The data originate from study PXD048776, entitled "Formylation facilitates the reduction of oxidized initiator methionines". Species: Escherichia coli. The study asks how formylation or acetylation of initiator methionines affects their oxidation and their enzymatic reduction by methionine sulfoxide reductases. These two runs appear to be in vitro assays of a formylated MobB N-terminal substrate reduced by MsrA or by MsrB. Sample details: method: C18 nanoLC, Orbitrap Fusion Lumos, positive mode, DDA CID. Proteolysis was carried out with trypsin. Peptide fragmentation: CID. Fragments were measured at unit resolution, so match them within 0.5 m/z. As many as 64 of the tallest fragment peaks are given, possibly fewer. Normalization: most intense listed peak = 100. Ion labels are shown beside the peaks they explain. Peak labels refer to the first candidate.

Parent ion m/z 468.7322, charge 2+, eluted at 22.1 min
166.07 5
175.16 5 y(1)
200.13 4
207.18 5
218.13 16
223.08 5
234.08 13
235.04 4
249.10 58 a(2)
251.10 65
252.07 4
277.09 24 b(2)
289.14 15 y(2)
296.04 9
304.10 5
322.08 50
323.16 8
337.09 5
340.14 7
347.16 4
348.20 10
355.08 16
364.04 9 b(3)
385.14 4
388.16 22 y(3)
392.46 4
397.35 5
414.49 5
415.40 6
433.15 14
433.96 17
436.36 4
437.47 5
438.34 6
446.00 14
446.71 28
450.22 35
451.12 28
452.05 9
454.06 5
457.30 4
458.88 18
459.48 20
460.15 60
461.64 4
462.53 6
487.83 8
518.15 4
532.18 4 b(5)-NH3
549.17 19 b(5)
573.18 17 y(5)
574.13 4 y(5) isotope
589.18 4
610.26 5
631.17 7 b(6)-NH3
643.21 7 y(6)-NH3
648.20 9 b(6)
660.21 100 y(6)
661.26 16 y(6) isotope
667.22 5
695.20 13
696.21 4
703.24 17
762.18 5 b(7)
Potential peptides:
1. M(diox)ISNAVNR | 0.90
Chemical formula: C36H65N13O14S
Calculated mass: 935.4495 Da
Precursor mass error: +0.4 ppm
Bonds covered: 5 of 7
Taxon: Escherichia coli
Measured neutral mass: 935.450 Da